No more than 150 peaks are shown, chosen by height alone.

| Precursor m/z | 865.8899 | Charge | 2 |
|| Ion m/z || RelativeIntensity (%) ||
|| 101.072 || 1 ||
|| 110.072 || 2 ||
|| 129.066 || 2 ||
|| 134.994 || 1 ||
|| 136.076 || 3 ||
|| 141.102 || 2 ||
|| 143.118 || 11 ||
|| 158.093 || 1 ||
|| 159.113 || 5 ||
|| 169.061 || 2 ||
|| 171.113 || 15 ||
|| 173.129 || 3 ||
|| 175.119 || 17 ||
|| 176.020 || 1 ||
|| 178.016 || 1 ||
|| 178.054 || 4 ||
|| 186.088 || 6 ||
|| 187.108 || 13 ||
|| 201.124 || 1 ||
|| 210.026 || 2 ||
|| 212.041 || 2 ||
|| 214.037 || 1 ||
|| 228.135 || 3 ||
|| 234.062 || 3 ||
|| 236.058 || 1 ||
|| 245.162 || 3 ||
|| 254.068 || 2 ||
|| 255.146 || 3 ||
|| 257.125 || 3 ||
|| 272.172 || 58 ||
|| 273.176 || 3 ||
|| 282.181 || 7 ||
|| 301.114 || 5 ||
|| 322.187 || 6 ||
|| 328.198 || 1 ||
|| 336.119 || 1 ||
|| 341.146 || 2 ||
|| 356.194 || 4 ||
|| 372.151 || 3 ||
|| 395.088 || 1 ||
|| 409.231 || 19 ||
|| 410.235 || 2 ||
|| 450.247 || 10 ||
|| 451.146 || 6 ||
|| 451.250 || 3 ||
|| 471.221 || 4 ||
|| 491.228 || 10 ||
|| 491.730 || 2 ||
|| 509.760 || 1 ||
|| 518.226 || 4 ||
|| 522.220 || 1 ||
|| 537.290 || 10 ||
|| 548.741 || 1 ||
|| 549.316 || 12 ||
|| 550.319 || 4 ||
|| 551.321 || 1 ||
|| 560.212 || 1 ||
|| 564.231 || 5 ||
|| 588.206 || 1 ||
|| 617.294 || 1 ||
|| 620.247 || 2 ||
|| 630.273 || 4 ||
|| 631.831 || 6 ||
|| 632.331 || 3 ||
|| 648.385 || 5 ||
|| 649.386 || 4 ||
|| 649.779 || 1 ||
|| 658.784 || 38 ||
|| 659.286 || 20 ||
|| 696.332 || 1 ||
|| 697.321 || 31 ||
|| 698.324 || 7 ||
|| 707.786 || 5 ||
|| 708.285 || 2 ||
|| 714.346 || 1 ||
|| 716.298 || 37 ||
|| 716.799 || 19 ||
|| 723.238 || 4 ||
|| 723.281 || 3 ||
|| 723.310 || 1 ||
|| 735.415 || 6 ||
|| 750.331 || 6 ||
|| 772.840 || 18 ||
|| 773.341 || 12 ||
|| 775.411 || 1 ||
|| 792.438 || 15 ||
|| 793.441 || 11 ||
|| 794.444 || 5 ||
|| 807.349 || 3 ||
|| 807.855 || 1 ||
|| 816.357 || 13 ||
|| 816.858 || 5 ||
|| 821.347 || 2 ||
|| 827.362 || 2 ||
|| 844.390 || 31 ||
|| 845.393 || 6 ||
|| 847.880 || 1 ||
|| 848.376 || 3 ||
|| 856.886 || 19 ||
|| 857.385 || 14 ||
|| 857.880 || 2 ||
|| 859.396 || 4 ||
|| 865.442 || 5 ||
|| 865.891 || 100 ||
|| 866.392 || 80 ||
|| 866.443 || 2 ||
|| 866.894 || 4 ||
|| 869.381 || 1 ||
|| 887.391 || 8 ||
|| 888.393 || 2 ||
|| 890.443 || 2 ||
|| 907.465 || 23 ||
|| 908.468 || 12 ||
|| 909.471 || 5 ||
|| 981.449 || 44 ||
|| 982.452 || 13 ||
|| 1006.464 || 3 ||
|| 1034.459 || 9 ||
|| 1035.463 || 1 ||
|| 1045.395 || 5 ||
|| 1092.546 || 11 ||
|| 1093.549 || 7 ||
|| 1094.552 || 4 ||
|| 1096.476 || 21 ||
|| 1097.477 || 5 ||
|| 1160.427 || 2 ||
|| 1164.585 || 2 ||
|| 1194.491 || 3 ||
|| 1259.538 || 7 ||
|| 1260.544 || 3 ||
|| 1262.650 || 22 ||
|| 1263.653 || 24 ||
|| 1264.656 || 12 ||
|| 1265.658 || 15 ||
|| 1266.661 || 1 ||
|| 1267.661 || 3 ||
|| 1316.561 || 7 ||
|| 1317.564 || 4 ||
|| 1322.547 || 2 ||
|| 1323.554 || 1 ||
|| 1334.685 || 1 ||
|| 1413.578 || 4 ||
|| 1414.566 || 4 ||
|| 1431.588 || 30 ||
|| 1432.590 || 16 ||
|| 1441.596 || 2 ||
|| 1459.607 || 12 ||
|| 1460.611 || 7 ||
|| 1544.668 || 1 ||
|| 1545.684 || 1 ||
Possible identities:
1. VSIN[Deamidated]GYDHFC[Carbamidomethyl]QHPR (prob. 0.99)
Elemental formula: C75H107N23O23S; Monoisotopic mass: 1729.7631 Da; Intensity explained: 70%; Bonds covered: 13 of 13; Protein: E3 ubiquitin-protein ligase RNF216 (RNF216, Q9NWF9)
Matched peaks: precursor 2+ = 865.891, precursor 2+ M+1 = 866.392, y2 = 272.172, y7 = 981.449, y10 2+ = 658.784, y11 2+ = 716.298, y5 = 697.321, y6 = 844.390, y11 = 1431.588, y8 = 1096.476, y10 2+ M+1 = 659.286, y11 2+ M+1 = 716.799, precursor-H2O 2+ = 856.886, y3 = 409.231, y12 2+ = 772.840, y1 = 175.119, y11 M+1 = 1432.590, precursor-H2O 2+ M+1 = 857.385, y13 2+ = 816.357, y7 M+1 = 982.452, b2 = 187.108, y12 2+ M+1 = 773.341, b12 = 1459.607, y7 2+ = 491.228, y4 = 537.290, b9 = 1034.459, b8 = 887.391, y9 = 1259.538, y5 M+1 = 698.324, b3-H2O = 282.181, b12 M+1 = 1460.611, y10 = 1316.561, N[Deamidated]GYD internal = 451.146, y6 M+1 = 845.393, b7 = 750.331, a2 = 159.113, y8 M+1 = 1097.477, y13 2+ M+1 = 816.858, y11-NH3 2+ = 707.786, y9 2+ = 630.273, y11-H2O = 1413.578, precursor 2+ M+2 = 866.894, a8 = 859.396, y10 M+1 = 1317.564, y2 M+1 = 273.176, y2-NH3 = 255.146, y9 M+1 = 1260.544, a9 = 1006.464, y13-H2O 2+ = 807.349, SI-CO internal = 173.129, Imm-Y = 136.076, b10 = 1194.491, b8 M+1 = 888.393, y3 M+1 = 410.235, y11-NH3 2+ M+1 = 708.285, precursor-H2O 2+ M+2 = 857.880, Imm-H = 110.072, y6-NH3 = 827.362, b11 = 1322.547, y7 2+ M+1 = 491.730, b12-H2O = 1441.596, y8 2+ = 548.741, Imm-Q = 101.072, y10-H2O 2+ = 649.779, y12 = 1544.668, b8-H2O = 869.381, b11 M+1 = 1323.554, y1-NH3 = 158.093, N[Deamidated]GY internal = 336.119, b9 M+1 = 1035.463, y12 M+1 = 1545.684, y13-H2O 2+ M+1 = 807.855, b6-H2O = 617.294, SI internal = 201.124

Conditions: Sample source (organism): Homo sapiens. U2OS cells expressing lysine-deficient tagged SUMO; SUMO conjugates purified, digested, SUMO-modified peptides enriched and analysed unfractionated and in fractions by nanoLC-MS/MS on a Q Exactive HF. Sample conditions: strain: U2OS; material: cells; method: Q Exactive HF; fraction: F1. Enzyme used for proteolysis: trypsin. Fragmentation used: HCD.